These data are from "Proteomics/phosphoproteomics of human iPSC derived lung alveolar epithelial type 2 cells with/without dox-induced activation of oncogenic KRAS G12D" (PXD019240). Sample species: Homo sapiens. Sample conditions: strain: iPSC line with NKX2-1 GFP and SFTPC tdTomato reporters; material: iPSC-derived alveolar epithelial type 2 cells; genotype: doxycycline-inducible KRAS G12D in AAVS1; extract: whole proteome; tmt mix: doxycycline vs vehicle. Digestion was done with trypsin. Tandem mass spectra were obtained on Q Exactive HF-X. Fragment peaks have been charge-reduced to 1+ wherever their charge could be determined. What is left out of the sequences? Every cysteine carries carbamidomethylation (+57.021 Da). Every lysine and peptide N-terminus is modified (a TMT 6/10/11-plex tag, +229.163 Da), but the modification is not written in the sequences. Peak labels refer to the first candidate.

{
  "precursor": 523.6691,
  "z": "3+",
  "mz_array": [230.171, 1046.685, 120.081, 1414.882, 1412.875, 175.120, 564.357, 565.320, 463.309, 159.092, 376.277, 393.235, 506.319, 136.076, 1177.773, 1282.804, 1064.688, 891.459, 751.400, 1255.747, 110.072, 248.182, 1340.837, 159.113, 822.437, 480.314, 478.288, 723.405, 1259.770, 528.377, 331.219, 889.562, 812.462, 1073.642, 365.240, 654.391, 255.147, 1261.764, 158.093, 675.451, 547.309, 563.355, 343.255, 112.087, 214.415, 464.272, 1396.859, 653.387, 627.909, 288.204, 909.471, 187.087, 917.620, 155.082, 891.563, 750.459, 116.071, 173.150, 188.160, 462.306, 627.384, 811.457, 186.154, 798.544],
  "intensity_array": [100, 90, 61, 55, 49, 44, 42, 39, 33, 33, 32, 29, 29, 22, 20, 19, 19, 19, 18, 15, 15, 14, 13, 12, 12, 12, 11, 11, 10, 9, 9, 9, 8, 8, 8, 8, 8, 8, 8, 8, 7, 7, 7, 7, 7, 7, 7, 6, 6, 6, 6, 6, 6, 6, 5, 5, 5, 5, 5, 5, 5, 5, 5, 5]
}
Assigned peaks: y1 +R at 175.12 | y2 +L at 288.20 | b1 +Y at 393.24 | b2 +L at 506.32 | b3 +F at 653.39 | b5 +TG at 811.46 | y1-NH3 at 158.09 | y5-NH3 at 798.54 | a1 at 365.24 | Imm-R-NH3 at 112.09 | Imm-F at 120.08 | Imm-Y at 136.08 | cleaved tag at 230.17
Peptide: YLFTGLKLR - very strong, 99%
PTMs: only the fixed ones
Theoretical neutral mass: 1567.9856 Da
Share of listed intensity explained: 30%
Bond coverage: 6 of 8
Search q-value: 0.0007
Taxon: Homo sapiens
Residues the ladder does not order: T4-G5, L6-K7